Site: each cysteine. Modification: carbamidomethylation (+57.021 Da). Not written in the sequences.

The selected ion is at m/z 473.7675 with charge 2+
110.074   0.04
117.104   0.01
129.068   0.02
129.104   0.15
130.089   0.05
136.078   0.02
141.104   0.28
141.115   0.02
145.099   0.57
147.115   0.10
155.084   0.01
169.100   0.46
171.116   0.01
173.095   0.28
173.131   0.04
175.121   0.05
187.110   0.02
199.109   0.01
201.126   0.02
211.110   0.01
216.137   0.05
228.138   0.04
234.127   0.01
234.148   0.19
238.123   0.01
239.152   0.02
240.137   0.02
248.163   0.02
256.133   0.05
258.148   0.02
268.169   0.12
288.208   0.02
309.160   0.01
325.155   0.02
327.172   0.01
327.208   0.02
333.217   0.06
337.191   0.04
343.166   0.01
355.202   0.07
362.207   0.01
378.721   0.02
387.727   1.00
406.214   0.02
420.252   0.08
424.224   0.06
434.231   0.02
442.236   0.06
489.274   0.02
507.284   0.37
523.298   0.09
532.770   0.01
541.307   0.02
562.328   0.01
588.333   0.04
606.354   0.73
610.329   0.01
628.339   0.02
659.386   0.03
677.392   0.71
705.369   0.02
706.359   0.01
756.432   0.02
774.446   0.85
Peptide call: TAPAVSSVSK
Probability correct: 99%
Lower-ranked matches: nothing close
Molecular formula: C40H71N11O15
Calculated mass: 945.5131 Da
Error: +7.7 ppm
Bond coverage: 8 of 9
Protein: Transcriptional repressor p66-beta (GATAD2B, Q8WXI9)
Location: 489-498
Taxon: Homo sapiens
Precursor neutral mass: 945.520 Da
Peak labels: y8++ = 387.727 | y8 = 774.446 | y6 = 606.354 | y7 = 677.392 | a2 = 145.099 | int. AP = 169.100 | y5 = 507.284 | b2 = 173.095 | int. AP-CO = 141.104 | y2 = 234.148 | y1-H2O = 129.104 | int. PAV = 268.169 | y1 = 147.115 | y4 = 420.252 | int. PAVS = 355.202 | int. PAVSS = 442.236 | y3 = 333.217 | y1-NH3 = 130.089 | y2-H2O = 216.137 | y7-H2O = 659.386 | y8-H2O++ = 378.721 | int. PAVSSV = 541.307 | int. APA = 240.137 | int. AVS = 258.148 | y8-H2O = 756.432 | y5-H2O = 489.274 | int. VS = 187.110 | int. AV = 171.116 | b2-H2O = 155.084

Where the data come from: This one is from Homo sapiens. How were the ions fragmented? By HCD.